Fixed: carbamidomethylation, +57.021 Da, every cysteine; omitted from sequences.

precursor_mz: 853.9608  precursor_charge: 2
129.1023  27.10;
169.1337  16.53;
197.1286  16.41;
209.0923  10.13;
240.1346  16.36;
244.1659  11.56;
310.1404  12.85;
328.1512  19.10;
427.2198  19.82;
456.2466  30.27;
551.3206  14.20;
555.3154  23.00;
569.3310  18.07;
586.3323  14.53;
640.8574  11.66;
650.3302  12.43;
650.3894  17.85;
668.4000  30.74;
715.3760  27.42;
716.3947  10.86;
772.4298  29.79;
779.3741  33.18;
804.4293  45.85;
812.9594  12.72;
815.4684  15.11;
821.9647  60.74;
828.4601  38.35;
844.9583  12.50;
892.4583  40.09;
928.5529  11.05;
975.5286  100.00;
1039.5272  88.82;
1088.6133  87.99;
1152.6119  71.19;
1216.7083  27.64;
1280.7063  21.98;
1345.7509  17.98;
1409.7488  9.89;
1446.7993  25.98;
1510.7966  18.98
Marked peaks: 650.3302: y5, 779.3741: y6 +E, 892.4583: y7 +I, 1039.5272: y8 +F, 1152.6119: y9 +L, 1280.7063: y10 +K, 640.8574: y10++, 1409.7488: y11 +E, 1510.7966: y12 +T, 804.4293: y13++ +P, 197.1286: b2 +VP, 427.2198: b4 +TE, 555.3154: b5 +K, 668.4000: b6 +L, 815.4684: b7 +F, 928.5529: b8 +I, 586.3323: y5-CH4SO, 715.3760: y6-CH4SO, 828.4601: y7-CH4SO, 975.5286: y8-CH4SO, 1088.6133: y9-CH4SO, 1216.7083: y10-CH4SO, 1345.7509: y11-CH4SO, 1446.7993: y12-CH4SO, 772.4298: y13-CH4SO++, 650.3894: b6-H2O, 169.1337: a2, 821.9647: precursor-CH4SO++, 844.9583: precursor-H2O++, 310.1404: int PTE-H2O, 328.1512: int PTE, 456.2466: int PTEK, 569.3310: int PTEKL, 716.3947: int PTEKLF
Proposed peptide: VPTEKLFIEM[Oxidation]IQSR
Match probability: 99%
Modifications: oxidation on M10; Error: -0.1 ppm; Matched intensity: 92%; Bonds covered: 9 of 13; Order taken from the database: M10-R14

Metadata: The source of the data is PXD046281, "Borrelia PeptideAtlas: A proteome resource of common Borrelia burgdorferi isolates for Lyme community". Biological source: Borreliella burgdorferi.